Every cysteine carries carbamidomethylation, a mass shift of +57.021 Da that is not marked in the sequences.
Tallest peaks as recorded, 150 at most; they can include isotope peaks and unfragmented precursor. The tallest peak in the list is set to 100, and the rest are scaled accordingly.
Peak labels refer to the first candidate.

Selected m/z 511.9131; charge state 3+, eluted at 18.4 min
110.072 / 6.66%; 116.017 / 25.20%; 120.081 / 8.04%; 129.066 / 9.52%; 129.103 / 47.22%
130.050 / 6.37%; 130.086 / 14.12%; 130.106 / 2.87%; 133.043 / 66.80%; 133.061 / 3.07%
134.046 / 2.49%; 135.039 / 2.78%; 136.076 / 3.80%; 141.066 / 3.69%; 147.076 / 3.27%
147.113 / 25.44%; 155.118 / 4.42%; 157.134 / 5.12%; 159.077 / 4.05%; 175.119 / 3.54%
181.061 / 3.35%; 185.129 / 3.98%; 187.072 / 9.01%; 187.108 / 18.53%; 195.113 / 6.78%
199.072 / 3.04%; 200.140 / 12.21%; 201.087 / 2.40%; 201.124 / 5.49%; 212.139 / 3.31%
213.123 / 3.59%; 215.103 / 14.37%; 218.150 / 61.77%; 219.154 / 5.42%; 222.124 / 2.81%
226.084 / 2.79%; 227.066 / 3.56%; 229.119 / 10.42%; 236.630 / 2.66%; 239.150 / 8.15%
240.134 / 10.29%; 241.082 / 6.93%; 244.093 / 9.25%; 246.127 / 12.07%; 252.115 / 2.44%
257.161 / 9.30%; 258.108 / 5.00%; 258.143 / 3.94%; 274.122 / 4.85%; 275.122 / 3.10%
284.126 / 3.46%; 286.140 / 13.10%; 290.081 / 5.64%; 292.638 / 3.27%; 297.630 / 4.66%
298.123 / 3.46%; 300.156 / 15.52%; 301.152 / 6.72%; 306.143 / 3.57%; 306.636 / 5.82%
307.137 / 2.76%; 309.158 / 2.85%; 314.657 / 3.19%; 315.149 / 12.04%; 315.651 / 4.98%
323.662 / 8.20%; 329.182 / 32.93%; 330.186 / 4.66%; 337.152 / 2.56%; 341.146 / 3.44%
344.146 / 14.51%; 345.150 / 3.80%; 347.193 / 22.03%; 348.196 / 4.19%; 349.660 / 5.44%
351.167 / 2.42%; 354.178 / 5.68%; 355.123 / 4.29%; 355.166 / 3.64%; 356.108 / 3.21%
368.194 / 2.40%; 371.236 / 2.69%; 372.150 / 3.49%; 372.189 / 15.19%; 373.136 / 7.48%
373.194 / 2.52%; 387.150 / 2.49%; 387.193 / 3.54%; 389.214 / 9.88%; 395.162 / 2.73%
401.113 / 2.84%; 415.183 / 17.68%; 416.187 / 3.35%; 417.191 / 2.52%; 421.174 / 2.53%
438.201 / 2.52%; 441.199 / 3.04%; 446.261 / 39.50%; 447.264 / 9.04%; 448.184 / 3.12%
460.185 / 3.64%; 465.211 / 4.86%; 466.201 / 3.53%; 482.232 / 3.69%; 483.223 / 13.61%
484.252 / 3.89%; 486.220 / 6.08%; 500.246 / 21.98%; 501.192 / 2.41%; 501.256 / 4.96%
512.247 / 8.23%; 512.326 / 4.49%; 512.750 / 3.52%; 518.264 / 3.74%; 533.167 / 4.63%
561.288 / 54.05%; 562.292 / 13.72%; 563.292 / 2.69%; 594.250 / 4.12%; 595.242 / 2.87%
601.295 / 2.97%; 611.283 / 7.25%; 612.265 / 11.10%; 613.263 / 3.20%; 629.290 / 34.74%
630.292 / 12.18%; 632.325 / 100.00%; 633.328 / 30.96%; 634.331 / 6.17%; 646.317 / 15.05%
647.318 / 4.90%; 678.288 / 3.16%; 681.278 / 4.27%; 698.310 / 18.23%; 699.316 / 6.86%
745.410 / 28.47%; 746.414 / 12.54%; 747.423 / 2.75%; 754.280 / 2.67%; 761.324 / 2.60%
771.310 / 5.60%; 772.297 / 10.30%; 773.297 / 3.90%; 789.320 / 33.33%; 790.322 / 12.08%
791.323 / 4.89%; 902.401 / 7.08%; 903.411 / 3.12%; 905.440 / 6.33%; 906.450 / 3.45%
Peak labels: y6 (632.33) | C(cam) immonium (133.04) | y2 (218.15) | y5 (561.29) | y1-H2O (129.10) | y4 (446.26) | b5 (629.29) | b6 (789.32) | y3-H2O (329.18) | y6 isotope (633.33) | y7 (745.41) | y1 (147.11) | y3 (347.19) | b4 (500.25) | internal DV-CO (187.11) | internal ADVE (415.18) | internal LAD (300.16) | b3 (372.19) | internal DVE (344.15) | internal DV (215.10) | y1-NH3 (130.09) | y5 isotope (562.29) | b4-NH3 (483.22) | internal ADV (286.14) | y7 isotope (746.41) | y2-H2O (200.14) | b5 isotope (630.29) | b6 isotope (790.32) | internal CL-CO (246.13) | b5^2 (315.15) | b5-NH3 (612.27) | internal VE (229.12) | b6-NH3 (772.30) | b2-NH3 (240.13) | b2 (257.16) | internal QD (244.09) | y4 isotope (447.26) | internal AD (187.07) | b2-H2O (239.15) | b2-H2O^2 (120.08) | internal DQE (373.14) | b5-H2O (611.28) | b7 (902.40) | y8 (905.44) | y6 2nd isotope (634.33) | b5-NH3^2 (306.64) | b3-H2O (354.18) | internal EC (290.08) | b6-H2O (771.31) | y2-NH3 (201.12) | y2 isotope (219.15) | internal LA-CO (157.13) | internal QE (258.11) | b5^2 isotope (315.65) | b6 2nd isotope (791.32) | internal CL (274.12) | y3-H2O isotope (330.19) | internal DQEC (533.17) | internal DQE-H2O (355.12) | y3 isotope (348.20) | internal AD-CO (159.08) | internal LA (185.13) | b6-NH3 isotope (773.30) | internal DVE isotope (345.15) | b4-H2O (482.23) | b3-NH3 (355.17) | internal CLAD (460.19) | b5-H2O^2 (306.14) | internal QDQ (372.15) | y8 isotope (906.45) | internal ADVE isotope (416.19) | b5-NH3 isotope (613.26) | b7 isotope (903.41) | a5 (601.30) | y1-H2O isotope (130.11) | b5-NH3^2 isotope (307.14) | y7 2nd isotope (747.42) | b6^2 (395.16) | y5 2nd isotope (563.29) | a6 (761.32) | b3 isotope (373.19) | C(cam) immonium isotope (134.05) | internal QDQE (501.19) | internal EA (201.09)
ID: KQDQECLADVEAK (confidence 99%)
Mods: only the fixed ones; Formula: C62H104N18O25S; Mass error: +2.2 ppm; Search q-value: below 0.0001; Measured neutral mass: 1532.717 Da

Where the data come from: Digestion was done with trypsin. MS2 fragmentation method: HCD.